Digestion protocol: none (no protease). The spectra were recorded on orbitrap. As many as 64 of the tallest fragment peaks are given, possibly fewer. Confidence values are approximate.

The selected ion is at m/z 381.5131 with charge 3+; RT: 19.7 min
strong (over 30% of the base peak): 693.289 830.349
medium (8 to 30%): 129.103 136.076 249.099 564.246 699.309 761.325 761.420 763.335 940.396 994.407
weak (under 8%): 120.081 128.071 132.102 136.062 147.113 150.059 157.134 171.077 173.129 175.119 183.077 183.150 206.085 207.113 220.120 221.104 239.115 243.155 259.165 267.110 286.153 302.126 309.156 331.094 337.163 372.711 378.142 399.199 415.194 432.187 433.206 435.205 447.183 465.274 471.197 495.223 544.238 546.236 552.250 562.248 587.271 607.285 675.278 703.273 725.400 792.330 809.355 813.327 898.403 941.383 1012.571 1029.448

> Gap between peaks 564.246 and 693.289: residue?
The spacing comes out at 129.043. That corresponds to glutamate (E), residue mass 129.043.

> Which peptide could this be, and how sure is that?
IAQHEEREM (confidence 0.99)

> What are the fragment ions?
150.059 y1 | 435.205 y3 | 564.246 y4 | 693.289 y5 | 830.349 y6 | 1029.448 y8 | 546.236 y4-H2O | 675.278 y5-H2O | 813.327 y6-NH3 | 940.396 y7-H2O | 941.383 y7-NH3 | 471.197 y7-NH3²⁺ | 157.134 a2 | 239.115 internal-HE-CO | 249.099 internal-HE-H2O | 267.110 internal-HE | 286.153 internal-ER | 337.163 internal-AQH | 415.194 internal-EER | 544.238 internal-EERE

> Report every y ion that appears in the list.
y1, y3, y4, y5, y6 and y8.

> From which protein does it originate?
Serine/threonine-protein kinase 38 (STK38, Q15208), residues 35 to 43.

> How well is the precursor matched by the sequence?
Theory gives m/z 381.5135; the error is then -1.0 ppm.